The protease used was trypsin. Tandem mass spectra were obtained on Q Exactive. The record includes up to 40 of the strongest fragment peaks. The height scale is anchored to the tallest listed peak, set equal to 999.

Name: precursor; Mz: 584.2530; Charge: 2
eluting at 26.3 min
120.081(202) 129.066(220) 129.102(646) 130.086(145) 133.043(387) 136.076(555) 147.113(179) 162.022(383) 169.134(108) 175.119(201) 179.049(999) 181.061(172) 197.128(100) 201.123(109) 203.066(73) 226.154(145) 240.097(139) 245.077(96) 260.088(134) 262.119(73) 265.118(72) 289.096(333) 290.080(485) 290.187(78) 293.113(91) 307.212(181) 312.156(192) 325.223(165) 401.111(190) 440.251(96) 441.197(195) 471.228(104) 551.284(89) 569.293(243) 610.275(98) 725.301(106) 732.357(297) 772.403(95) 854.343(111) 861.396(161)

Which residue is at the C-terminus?
C, that is, cysteine.

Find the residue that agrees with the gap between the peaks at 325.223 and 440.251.
The residue matching the gap of 115.028 is aspartate (D), residue mass 115.027.

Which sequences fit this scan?
KPVDEYEQC(cam)
Estimated confidence: almost certain

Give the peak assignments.
Imm-C(cam) (133.043), Imm-Y (136.076), internal PV-CO (169.134), y1 (179.049), internal PV (197.128), b2 (226.154), internal DE (245.077), internal EY-CO (265.118), y2-H2O (289.096), y2-NH3 (290.080), internal EY (293.113), b3-H2O (307.212), internal PVD (312.156), b3 (325.223), b4 (440.251), internal PVDE (441.197), b5-H2O (551.284), b5 (569.293), b6 (732.357), b7 (861.396)

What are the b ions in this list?
b2, b3, b4, b5, b6 and b7.

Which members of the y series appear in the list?
y1.

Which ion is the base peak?
Identity of m/z 179.049: y1 - the last residue (C), charge 1+.